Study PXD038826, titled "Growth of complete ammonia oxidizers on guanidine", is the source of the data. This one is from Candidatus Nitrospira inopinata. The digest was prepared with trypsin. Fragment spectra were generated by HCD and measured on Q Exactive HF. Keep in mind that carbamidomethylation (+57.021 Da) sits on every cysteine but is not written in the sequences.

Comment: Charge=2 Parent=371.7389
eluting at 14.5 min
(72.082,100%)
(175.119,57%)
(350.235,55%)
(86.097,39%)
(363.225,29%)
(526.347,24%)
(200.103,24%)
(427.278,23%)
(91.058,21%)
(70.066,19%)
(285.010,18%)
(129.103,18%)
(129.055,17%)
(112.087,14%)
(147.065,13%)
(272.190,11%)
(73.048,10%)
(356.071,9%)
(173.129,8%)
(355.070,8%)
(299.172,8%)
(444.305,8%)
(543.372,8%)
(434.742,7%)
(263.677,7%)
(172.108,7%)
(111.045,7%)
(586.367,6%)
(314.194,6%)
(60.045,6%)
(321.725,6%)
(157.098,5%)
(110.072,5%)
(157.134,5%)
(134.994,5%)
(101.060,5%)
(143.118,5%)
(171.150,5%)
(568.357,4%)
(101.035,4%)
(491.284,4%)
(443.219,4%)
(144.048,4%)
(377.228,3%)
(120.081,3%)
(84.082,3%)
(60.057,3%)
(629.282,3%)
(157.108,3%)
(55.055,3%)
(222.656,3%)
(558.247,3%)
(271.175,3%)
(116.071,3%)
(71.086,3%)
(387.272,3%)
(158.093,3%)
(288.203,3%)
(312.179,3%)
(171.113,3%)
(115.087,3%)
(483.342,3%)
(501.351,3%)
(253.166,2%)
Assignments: {"175.12": "y1 +R", "444.31": "y3 +LR", "157.10": "b2 +GV", "299.17": "b4 +AA", "568.36": "b6 +LR", "157.11": "y1-H2O", "158.09": "y1-NH3", "314.19": "y2-NH3", "427.28": "y3-NH3", "129.10": "a2", "271.18": "a4", "363.23": "precursor-NH3(2+)", "143.12": "internal VA-CO", "171.11": "internal VA", "72.08": "immonium V", "86.10": "immonium L/I", "112.09": "immonium R-NH3"}
Rank 1: GVAALRR
Probability correct: 55%
Measured neutral mass: 741.463 Da